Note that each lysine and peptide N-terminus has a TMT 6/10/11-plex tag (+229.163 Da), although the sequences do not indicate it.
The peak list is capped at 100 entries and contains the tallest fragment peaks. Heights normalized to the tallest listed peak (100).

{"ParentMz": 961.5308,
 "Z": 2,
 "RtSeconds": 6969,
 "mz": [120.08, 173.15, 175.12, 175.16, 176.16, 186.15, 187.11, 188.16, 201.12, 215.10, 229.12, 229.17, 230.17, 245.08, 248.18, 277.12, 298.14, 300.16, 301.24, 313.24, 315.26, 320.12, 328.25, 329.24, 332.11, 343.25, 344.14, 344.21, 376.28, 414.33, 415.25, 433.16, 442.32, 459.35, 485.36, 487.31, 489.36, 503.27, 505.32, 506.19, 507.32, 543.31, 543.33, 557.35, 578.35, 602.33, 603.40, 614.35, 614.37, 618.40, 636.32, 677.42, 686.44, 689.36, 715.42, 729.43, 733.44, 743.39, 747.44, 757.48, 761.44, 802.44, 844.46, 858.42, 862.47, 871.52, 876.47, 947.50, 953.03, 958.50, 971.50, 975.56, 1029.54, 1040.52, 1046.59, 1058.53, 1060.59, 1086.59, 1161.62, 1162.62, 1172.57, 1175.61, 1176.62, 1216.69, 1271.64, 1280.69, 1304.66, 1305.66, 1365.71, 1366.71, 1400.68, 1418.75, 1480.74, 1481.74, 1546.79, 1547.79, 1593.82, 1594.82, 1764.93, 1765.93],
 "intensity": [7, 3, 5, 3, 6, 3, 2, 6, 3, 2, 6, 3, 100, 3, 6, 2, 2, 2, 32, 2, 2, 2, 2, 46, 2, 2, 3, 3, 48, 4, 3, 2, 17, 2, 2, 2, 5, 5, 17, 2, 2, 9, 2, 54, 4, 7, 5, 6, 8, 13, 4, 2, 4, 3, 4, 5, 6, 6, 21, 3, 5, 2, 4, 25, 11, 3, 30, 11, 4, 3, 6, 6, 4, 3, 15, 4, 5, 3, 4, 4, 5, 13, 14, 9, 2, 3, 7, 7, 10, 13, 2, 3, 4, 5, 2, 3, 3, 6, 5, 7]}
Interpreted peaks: 376.28: y1 +K, 505.32: y2 +E, 618.40: y3 +L, 747.44: y4 +E, 862.47: y5 +D, 975.56: y6 +L, 1046.59: y7 +A, 1161.62: y8 +D, 1365.71: y10 +GF, 1480.74: y11 +D, 1593.82: y12 +I, 329.24: b1 +V, 442.32: b2 +I, 557.35: b3 +D, 614.37: b4 +G, 761.44: b5 +F, 876.47: b6 +D, 947.50: b7 +A, 1060.59: b8 +L, 1175.61: b9 +D, 1304.66: b10 +E, 1546.79: b12 +LE, 487.31: y2-H2O, 729.43: y4-H2O, 844.46: y5-H2O, 301.24: a1, 414.33: a2, 733.44: a5, 201.12: internal ID-CO, 229.12: internal ID, 245.08: internal DE, 300.16: internal DAL, 320.12: internal DGF, 120.08: Imm-F, 230.17: tag ion, 1162.62: y8 isotope, 1176.62: b9 isotope, 1305.66: b10 isotope, 1366.71: y10 isotope, 1481.74: y11 isotope, 1547.79: b12 isotope, 1594.82: y12 isotope
Assignment: VIDGFDALDELEK
ID confidence: near certain, 99%
Modifications: only the fixed ones
Theoretical neutral mass: 1921.0450 Da
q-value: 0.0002
Measured neutral mass: 1921.047 Da

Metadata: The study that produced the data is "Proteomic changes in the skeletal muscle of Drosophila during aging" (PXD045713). organism=Drosophila melanogaster. The sample: run type: fraction series; strain: w1118; material: thorax (skeletal muscle), male; mixed conditions: age 1 week and 8 weeks; fraction: 11. Digested with trypsin. Acquired on Orbitrap Fusion with HCD.